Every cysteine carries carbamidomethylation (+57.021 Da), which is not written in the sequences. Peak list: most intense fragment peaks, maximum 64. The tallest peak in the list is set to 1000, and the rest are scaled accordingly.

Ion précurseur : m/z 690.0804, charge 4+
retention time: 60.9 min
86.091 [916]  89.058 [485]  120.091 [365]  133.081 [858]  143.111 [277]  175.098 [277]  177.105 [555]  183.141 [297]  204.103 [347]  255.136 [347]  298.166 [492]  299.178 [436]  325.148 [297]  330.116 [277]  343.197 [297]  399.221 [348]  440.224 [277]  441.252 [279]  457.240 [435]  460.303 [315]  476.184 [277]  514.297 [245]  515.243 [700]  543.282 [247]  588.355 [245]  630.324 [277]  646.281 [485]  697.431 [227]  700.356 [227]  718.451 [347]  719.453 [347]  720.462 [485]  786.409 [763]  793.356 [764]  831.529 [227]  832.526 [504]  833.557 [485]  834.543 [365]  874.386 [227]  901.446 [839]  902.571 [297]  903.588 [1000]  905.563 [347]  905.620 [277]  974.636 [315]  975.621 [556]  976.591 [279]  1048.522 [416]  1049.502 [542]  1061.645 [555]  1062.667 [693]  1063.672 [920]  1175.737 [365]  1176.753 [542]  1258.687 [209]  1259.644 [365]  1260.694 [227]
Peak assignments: b3 343.197, y11^2+ 630.324, b8 901.446, b9 1048.522, y11 1259.644
Top candidate: TLQTEAQEFESAYQNNLKDLDATK
Estimated confidence: 60%
Other contenders: n/a
Neutral mass: 2756.292 Da

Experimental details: Sample conditions: organism: Helicobacter pylori. The peptides come from proteins digested with trypsin.